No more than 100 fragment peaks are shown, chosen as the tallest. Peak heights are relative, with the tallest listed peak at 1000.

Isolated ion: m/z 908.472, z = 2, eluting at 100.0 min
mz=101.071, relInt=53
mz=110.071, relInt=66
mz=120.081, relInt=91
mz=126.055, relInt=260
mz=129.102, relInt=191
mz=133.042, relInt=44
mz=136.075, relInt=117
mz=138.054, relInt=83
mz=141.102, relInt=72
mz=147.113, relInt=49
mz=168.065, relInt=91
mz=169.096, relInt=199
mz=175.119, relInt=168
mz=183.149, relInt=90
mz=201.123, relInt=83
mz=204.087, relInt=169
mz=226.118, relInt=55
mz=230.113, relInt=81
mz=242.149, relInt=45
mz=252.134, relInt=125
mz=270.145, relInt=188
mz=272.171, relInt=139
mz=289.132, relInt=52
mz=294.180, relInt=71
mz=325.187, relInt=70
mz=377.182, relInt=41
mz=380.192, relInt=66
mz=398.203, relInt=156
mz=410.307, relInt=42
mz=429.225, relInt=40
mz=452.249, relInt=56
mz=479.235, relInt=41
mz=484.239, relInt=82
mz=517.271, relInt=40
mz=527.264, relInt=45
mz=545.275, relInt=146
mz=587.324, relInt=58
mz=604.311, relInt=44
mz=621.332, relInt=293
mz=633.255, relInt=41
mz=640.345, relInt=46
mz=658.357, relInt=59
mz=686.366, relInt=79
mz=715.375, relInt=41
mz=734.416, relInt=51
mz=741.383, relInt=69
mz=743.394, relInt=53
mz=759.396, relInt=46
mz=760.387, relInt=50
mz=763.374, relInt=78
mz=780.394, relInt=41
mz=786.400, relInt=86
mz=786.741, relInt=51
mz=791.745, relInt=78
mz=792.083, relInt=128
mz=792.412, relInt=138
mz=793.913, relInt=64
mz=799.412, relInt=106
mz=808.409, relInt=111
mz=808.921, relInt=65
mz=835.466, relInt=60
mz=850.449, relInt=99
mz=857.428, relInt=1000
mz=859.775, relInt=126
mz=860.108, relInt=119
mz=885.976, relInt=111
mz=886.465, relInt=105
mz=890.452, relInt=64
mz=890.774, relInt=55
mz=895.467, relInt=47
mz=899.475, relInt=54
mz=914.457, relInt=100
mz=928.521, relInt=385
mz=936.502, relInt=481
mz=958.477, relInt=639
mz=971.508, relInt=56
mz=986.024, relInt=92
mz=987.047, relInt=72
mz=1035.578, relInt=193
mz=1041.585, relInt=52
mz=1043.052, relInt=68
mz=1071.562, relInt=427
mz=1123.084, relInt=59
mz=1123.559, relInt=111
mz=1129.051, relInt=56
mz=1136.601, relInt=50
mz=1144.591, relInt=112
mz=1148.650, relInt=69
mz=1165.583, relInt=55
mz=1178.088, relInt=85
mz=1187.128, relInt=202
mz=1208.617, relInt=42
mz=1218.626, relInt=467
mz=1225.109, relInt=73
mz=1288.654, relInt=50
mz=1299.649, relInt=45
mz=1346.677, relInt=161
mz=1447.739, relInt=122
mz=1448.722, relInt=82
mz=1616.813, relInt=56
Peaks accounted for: 101.071 (immonium Q); 120.081 (immonium F); 133.042 (immonium C(cam)); 175.119 (y1); 201.123 (b2); 252.134 (internal TPA-H2O); 270.145 (internal TPA); 272.171 (y2); 377.182 (internal TQF); 398.203 (internal PATQ); 452.249 (b5-H2O); 545.275 (internal PATQF); 658.357 (internal PATQFL); 715.375 (y12-H2O 2+); 760.387 (y6); 799.412 (y14-H2O 2+); 808.409 (y14 2+); 857.428 (y7); 899.475 (prec-H2O 2+); 958.477 (y8); 1071.562 (y9); 1218.626 (y10); 1346.677 (y11); 1447.739 (y12)
Candidate peptides:
- VTPATQFLTPQC[Carbamidomethyl]SLPR (0.99)
Elemental formula: C80H130N22O24S; Theoretical neutral mass: 1814.9349 Da; Intensity explained: 39%; Bonds covered: 10 of 15; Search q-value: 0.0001; Observed mass: 1814.929 Da; Residues the ladder does not order: V1-T2, P3-A4, Q11-L14

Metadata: The sample is from Dreissena rostriformis bugensis. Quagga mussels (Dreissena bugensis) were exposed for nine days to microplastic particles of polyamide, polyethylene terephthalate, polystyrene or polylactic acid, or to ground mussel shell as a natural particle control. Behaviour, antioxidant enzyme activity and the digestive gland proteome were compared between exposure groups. Experimental condition: material: digestive gland. Digestion: trypsin. Spectra from Q Exactive HF-X.